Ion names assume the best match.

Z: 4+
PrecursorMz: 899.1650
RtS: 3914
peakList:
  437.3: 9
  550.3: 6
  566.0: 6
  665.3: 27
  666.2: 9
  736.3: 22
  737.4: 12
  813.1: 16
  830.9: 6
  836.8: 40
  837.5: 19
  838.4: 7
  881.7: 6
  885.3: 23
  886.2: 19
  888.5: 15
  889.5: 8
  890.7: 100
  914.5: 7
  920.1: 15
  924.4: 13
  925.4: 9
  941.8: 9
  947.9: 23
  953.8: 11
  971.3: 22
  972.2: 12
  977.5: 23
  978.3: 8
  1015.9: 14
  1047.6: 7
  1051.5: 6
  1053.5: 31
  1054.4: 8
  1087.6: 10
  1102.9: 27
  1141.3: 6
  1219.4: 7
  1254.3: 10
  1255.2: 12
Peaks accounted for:
y3 437.3
y4 550.3
b9++ 566.0
y5 665.3
y5 isotope 666.2
y6 736.3
y6 isotope 737.4
b20+++ 813.1
b21+++ 836.8
y7 837.5
y7 isotope 838.4
b22+++ 890.7
b23+++ 920.1
y8 or b15++ 924.4
b24+++ 953.8
b25+++ 977.5
y18++ 1053.5
y9 1087.6
b21++ 1254.3
Best candidate: YM[+15.9949]HKVINDLPSC[+71.0371]PC[+71.0371]SYPTEVAYSTADIFDR [85%]
Species: Mus musculus

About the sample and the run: Sample species: Mus musculus. Digestion was done with trypsin. Fragmented using CID. Fragment m/z values are accurate only to about 0.5.